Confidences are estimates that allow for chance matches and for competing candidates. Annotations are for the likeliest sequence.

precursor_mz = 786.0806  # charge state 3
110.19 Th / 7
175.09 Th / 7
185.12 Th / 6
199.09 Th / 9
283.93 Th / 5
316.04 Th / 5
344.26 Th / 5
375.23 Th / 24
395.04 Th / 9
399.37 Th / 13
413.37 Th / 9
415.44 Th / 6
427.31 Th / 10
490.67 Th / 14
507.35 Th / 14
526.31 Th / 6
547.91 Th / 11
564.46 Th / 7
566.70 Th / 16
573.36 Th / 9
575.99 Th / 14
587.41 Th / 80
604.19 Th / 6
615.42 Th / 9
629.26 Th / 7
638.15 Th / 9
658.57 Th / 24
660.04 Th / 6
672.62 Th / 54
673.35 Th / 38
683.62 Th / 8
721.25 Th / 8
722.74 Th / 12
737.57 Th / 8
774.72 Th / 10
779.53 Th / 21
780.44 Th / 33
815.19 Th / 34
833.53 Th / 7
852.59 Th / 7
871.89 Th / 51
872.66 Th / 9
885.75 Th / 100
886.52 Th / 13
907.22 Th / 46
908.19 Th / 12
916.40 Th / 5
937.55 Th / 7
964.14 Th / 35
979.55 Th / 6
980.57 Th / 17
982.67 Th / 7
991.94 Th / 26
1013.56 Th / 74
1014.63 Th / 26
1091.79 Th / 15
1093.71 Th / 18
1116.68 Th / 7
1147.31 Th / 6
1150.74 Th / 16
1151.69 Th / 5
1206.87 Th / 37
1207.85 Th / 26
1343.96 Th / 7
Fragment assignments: 110.19: immonium H | 175.09: y1 | 375.23: y3 | 399.37: b3 | 490.67: b9²⁺ or y4 | 507.35: y9²⁺ | 575.99: y10²⁺ | 587.41: y5 | 604.19: b11²⁺ | 672.62: b12²⁺ | 721.25: b13²⁺ | 737.57: b7 | 780.44: precursor-H2O³⁺ | 815.19: y7 | 852.59: b8 | 885.75: b16²⁺ | 916.40: y8 | 979.55: y18²⁺ | 980.57: b9 | 982.67: b18-H2O²⁺ | 991.94: b18²⁺ | 1013.56: y9 | 1014.63: y9 iso1 | 1091.79: b20²⁺ or y20-H2O²⁺ | 1093.71: b10 | 1150.74: y10 | 1151.69: y10 iso1 | 1206.87: b11 | 1207.85: b11 iso1 | 1343.96: b12
First choice: RIEPGALDQLLHPTIDPDAER - 0.99
Monoisotopic mass: 2355.2183 Da; Error: +0.7 ppm; Neutral mass: 2355.220 Da; Order not shown by the fragments: R1-E3, P4-L7, I15-D16, P17-D18, A19-E20

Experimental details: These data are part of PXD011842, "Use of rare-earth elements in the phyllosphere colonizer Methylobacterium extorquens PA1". The biological material was derived from Methylorubrum extorquens PA1. Digestion was done with trypsin. Instrument = Orbitrap Fusion; fragmentation = HCD. Fragments were measured at unit resolution, so match them within 0.5 m/z.